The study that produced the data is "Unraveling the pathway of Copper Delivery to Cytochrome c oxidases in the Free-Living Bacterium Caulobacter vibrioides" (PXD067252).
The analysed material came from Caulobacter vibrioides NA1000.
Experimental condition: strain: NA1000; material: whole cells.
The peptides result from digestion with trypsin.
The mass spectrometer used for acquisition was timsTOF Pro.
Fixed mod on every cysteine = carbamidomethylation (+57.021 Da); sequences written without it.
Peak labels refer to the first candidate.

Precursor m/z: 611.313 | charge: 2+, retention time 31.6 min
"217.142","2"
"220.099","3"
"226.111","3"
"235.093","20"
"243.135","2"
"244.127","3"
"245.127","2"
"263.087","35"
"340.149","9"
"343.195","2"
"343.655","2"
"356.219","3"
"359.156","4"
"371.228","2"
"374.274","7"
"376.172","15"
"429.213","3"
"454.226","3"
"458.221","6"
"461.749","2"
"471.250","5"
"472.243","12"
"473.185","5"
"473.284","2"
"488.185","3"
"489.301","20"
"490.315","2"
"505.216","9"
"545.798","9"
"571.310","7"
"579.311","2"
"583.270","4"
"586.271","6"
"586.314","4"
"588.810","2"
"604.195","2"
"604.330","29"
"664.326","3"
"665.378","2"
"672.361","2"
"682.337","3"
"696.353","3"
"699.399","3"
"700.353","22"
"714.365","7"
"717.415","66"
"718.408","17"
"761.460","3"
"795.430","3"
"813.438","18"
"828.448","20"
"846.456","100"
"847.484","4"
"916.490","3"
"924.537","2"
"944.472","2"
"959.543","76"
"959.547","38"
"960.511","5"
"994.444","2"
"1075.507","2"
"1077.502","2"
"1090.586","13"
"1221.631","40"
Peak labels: 235.093 (a2), 243.135 (IE internal), 263.087 (b2), 343.195 (DKV internal), 356.219 (IEL internal), 359.156 (DDK internal), 374.274 (y3), 376.172 (b3), 458.221 (DDKV internal), 472.243 (LDDK internal), 473.185 (ELDD internal), 489.301 (y4), 505.216 (b4), 545.798 (y9++), 586.314 (y5-H2O), 604.330 (y5), 699.399 (y6-H2O), 717.415 (y6), 828.448 (y7-H2O), 846.456 (y7), 959.543 (y8), 1075.507 (b9), 1090.586 (y9)
Putative IDs:
1. MMIELDDKVK (0.99)
Modified residues: none
Matched intensity: 65%
Bonds covered: 8 of 9
From protein: DNA topoisomerase 4 subunit A (parC, O54478)
Taxon: Caulobacter vibrioides
Observed mass: 1220.611 Da
Residues the ladder does not order: K8-V9